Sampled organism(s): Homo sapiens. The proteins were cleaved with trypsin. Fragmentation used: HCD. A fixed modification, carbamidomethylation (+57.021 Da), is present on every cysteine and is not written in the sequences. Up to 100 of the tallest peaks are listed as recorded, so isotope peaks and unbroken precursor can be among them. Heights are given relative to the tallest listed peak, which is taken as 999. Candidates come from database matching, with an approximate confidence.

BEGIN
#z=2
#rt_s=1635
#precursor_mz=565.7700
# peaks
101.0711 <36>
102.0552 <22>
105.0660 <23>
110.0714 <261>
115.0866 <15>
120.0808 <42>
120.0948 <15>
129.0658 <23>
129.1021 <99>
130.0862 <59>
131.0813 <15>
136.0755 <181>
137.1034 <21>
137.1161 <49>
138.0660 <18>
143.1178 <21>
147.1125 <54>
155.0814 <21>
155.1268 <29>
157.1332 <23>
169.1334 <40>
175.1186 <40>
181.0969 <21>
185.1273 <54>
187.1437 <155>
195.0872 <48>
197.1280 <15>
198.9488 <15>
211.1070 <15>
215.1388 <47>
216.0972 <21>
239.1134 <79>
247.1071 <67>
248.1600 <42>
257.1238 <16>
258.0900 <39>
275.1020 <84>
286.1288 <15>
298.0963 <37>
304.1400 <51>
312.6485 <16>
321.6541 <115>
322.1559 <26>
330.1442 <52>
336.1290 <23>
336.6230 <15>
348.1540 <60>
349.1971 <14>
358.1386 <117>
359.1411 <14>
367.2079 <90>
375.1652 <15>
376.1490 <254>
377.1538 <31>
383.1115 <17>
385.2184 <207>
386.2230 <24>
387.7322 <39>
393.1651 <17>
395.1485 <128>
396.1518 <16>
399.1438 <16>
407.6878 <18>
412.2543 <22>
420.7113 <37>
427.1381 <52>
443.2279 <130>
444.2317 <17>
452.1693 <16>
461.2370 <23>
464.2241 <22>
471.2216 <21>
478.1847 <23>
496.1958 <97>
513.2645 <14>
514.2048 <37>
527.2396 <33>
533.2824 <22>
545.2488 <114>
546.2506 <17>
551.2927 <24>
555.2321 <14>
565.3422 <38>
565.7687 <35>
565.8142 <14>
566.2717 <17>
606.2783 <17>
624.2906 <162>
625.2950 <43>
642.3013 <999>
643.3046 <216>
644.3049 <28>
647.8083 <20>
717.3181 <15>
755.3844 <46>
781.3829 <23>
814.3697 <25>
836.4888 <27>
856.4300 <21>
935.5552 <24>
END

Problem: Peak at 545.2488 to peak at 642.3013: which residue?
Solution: The gap is 97.0525, which matches proline (P), residue mass 97.0528.

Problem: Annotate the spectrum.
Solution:
y1 +K	147.1125
y2 +T	248.1600
y3 +H	385.2184
y4 +C	545.2488
y5 +P	642.3013
y5++	321.6541
y6 +I	755.3844
y7 +T	856.4300
b2 +[-17.0265]-QY	275.1020
b3 +T	376.1490
y1-H2O	129.1021
y1-NH3	130.0862
y3-H2O	367.2079
y4-H2O	527.2396
y5-H2O	624.2906
y5-H2O++	312.6485
b3-H2O	358.1386
b4-H2O	471.2216
a2	247.1071
a3	348.1540
p++	565.7687
int TI-CO	187.1437
int TI-H2O	197.1280
int TI	215.1388
int HT	239.1134
int PC	258.0900
int CH	298.0963
int PCH	395.1485
int CHT	399.1438
int PCHT	496.1958
imm Q	101.0711
imm H	110.0714
imm Y	136.0755
y5++ 13C	322.1559
b3-H2O 13C	359.1411
b3 13C	377.1538
y3 13C	386.2230
int PCH 13C	396.1518
y4 13C	546.2506
p++ 13C	566.2717
y5-H2O 13C	625.2950
y5 13C	643.3046
y5 13C2	644.3049

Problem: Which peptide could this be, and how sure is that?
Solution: [-17.0265]-QYTIPCHTK
Confidence: 0.99

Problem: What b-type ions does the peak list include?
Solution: b2 and b3.

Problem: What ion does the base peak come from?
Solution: Ion y5 is the peak at m/z 642.3013: the last 5 residues (PCHTK), charge 1+.